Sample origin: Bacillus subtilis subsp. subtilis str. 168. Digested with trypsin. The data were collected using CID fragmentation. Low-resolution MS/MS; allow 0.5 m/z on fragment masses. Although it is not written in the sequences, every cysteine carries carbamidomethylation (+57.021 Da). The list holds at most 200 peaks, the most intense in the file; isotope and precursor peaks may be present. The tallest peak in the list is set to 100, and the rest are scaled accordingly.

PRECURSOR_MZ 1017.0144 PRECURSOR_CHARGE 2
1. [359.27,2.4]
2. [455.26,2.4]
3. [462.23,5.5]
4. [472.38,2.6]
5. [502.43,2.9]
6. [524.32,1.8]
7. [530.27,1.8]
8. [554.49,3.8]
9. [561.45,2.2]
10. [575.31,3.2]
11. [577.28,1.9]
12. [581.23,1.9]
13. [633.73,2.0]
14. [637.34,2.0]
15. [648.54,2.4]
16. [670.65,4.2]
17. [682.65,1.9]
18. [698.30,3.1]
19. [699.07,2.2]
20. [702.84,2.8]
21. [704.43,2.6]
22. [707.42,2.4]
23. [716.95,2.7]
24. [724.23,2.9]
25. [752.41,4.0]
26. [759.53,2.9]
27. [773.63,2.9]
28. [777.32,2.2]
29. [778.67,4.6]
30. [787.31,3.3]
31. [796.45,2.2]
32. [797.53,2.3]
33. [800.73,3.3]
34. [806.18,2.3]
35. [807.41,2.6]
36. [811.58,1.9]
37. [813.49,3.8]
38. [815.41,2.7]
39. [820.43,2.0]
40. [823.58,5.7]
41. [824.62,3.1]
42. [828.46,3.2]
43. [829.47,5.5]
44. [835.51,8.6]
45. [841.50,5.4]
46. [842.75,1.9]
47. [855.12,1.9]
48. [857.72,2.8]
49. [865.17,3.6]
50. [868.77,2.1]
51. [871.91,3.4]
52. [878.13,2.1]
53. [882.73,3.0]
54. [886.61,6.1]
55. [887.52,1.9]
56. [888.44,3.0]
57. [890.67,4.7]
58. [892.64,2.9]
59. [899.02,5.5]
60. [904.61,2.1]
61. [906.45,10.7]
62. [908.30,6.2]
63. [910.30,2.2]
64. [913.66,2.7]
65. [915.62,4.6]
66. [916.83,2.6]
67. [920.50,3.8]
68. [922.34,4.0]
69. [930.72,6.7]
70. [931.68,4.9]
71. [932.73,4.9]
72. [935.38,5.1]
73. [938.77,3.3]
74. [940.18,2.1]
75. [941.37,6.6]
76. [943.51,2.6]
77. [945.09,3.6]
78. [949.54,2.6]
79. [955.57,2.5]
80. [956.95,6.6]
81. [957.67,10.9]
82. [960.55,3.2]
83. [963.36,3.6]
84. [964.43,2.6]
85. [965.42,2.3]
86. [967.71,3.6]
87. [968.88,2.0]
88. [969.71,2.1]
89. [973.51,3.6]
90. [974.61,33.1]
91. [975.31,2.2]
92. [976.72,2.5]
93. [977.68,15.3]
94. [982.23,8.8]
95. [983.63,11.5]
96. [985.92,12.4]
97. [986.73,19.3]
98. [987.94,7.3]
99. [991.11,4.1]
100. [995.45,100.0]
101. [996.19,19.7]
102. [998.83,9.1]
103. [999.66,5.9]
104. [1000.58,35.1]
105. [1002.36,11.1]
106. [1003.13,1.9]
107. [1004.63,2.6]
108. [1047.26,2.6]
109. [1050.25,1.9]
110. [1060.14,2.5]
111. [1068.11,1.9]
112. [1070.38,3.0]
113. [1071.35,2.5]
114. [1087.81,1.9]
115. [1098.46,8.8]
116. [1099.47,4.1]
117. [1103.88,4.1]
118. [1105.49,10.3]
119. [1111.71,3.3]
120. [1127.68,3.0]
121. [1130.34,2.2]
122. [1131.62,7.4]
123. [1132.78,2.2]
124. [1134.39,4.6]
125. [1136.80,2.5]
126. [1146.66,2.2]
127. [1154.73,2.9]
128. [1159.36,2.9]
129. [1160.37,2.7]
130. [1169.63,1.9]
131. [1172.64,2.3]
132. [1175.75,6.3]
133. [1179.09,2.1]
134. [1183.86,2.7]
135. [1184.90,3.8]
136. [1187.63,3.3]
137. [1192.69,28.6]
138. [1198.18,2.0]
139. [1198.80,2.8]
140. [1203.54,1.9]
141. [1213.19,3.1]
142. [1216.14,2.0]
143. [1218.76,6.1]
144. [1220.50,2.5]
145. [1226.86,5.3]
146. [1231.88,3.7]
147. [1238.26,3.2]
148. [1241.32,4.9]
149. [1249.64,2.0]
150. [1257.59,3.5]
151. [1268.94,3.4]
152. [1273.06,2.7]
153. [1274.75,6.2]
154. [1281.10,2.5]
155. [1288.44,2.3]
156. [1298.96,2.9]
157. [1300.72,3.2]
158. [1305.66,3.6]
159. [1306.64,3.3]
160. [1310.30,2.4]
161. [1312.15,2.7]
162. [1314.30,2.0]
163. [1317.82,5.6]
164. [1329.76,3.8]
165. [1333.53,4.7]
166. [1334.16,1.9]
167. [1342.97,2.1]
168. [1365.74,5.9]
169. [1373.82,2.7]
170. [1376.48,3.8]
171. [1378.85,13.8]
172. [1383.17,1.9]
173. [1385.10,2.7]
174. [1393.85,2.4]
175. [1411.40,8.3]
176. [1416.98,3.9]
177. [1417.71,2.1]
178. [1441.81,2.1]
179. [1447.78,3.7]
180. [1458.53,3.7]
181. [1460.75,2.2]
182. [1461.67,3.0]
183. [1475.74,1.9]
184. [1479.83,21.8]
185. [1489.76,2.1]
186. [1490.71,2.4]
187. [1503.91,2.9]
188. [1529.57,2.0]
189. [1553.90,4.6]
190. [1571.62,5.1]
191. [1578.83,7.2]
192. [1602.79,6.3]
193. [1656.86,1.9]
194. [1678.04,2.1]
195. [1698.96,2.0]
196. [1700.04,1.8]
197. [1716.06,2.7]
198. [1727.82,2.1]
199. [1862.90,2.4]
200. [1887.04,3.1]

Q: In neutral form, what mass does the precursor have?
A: The value is 2032.014 Da, the product of (m/z − 1.00728) and 2.

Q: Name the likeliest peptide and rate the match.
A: INQVVTWSQAAMEIWEK (prob. 99%)

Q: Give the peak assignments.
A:
462.23: y3
554.49: b5
575.31: y4
704.43: y5
823.58: b7-H2O
835.51: y6
841.50: b7
906.45: y7
977.68: y8
1105.49: y9
1127.68: b10
1192.69: y10
1198.80: b11
1329.76: b12
1378.85: y11
1441.81: b13-NH3
1479.83: y12
1553.90: b14-H2O
1578.83: y13
1887.04: b16

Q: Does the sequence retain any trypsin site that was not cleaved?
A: Missed cleavages: none.

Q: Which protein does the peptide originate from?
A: UPF0478 protein YtxG (ytxG, P40779), residues 115 to 131.

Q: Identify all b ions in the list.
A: b5, b7, b10, b11, b12 and b16.

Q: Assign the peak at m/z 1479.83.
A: What appears at m/z 1479.83 is y12, namely the last 12 residues (TWSQAAMEIWEK), charge 1+.